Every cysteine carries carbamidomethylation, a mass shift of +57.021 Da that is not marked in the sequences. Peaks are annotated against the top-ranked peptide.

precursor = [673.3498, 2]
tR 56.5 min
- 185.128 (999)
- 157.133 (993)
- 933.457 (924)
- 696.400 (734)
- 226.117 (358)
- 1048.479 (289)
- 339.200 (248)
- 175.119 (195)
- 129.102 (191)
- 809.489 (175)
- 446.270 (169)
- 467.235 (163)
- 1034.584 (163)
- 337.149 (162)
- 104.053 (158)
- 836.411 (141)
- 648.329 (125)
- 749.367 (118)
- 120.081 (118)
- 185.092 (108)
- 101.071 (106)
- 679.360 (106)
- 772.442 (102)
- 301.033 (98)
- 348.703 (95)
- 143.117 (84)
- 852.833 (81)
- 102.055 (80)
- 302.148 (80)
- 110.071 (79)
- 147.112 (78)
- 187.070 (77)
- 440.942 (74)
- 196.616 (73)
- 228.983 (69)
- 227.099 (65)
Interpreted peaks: 157.133: a2, 175.119: y1, 185.092: internal-PS, 185.128: b2, 446.270: y4, 467.235: y9++, 648.329: y6, 749.367: y7, 836.411: y8, 933.457: y9, 1048.479: y10
Peptide call: ALLDPSTSDLTGR [confident]
Modifications: none
Molecular formula: C56H96N16O22
Calculated monoisotopic mass: 1344.6885 Da
Precursor error: -2.6 ppm
Backbone bonds with an ion: 8 of 12
From protein: Squalene--hopene cyclase (shc, A0A0K2G895)
Location: 512-524
Taxon: Nitrospira moscoviensis
Precursor neutral mass: 1344.685 Da
Order not shown by the fragments: A1-L2, S8-D9, L10-G12

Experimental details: Sample origin: Nitrospira moscoviensis. Sample details: run type: fraction series; strain: M-1; genome: NZ_CP011801.1; material: cells; medium: NOB mineral salts medium with nitrite; setting: membrane bioreactor, steady state; extract: soluble protein fraction, high pH reversed-phase fractionated; fraction: high pH fraction 8. Peptides were generated by digestion with trypsin. MS used: Q Exactive.